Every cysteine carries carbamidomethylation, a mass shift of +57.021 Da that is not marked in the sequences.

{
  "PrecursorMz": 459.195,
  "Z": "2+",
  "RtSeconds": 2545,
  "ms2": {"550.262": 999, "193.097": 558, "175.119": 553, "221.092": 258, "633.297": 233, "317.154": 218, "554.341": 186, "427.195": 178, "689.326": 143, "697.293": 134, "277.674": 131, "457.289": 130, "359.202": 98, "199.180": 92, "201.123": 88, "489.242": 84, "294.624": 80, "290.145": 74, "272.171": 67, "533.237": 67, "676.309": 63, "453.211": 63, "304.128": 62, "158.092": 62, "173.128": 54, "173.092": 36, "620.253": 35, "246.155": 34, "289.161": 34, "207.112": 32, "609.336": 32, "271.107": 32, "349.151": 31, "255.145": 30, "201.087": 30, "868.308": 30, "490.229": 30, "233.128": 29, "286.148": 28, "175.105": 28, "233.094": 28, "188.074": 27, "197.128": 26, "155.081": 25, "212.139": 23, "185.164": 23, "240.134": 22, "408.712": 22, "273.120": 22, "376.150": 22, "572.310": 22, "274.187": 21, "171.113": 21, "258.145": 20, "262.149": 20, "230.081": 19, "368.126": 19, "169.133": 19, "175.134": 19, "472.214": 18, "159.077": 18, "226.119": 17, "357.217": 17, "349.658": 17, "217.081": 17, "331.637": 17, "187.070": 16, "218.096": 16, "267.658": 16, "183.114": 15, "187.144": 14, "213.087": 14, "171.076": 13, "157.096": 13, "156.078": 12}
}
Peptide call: GYM(+15.99)PYDR - 99%
Formula: C40H56N10O13S
Share of listed intensity explained: 61%
From protein: Large ribosomal subunit protein bL35 (rpmI, Q5LMG4)
Location: 60-66
Order not fixed by the main ion series: G1-Y2
Fragment matches:
175.119 → y1
290.145 → y2
453.211 → y3
550.262 → y4
697.293 → y5
349.151 → y5++
221.092 → b2
368.126 → b3
158.092 → y1-NH3
273.120 → y2-NH3
533.237 → y4-NH3
633.297 → y5-CH4SO
317.154 → y5-CH4SO++
304.128 → b3-CH4SO
193.097 → a2
427.195 → precursor-CH4SO++
376.150 → internal PYD

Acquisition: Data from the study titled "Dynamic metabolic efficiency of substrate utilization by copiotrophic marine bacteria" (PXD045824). Species in the dataset: Alteromonas macleodii and Ruegeria pomeroyi DSS-3. Recorded for this sample: strain: DSS-3; material: cells; medium: acetate. The proteins underwent trypsin digestion. What were the spectra measured on? Orbitrap Fusion.